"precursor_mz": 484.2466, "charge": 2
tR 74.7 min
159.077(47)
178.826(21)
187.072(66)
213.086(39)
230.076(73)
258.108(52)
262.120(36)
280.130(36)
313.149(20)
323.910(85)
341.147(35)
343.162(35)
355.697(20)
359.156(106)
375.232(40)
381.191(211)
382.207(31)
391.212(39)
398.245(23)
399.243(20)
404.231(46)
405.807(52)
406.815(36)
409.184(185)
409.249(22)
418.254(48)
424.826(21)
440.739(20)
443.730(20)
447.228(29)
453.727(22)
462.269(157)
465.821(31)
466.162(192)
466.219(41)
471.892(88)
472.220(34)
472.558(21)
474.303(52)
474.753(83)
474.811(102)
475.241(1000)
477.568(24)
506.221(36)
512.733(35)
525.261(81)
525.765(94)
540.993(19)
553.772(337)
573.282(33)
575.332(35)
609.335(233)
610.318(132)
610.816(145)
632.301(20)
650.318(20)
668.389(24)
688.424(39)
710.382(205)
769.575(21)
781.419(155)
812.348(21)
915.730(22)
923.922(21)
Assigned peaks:
475.241,p-H2O^2
609.335,y5
710.382,y6
462.269,y4
781.419,y7
359.156,b4
187.072,b2
258.108,b3
159.077,a2
375.232,y3
391.212,y7^2
506.221,b5
341.147,b4-H2O
382.207,y7-H2O^2
355.697,y6^2
Best hit: DAATFSSLR
Assignment confidence: 99%
Runners-up: none
PTMs: none; Elemental formula: C41H66N12O15; Error: +1.6 ppm; Intensity explained: 44%; Cleavages seen: 5 of 8; Residues the ladder does not order: D1-A2, S7-R9

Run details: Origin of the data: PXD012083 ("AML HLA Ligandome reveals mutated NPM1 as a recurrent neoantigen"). Origin (species): Homo sapiens. Measurement was carried out with no protease digestion. Fragmentation technique: CID.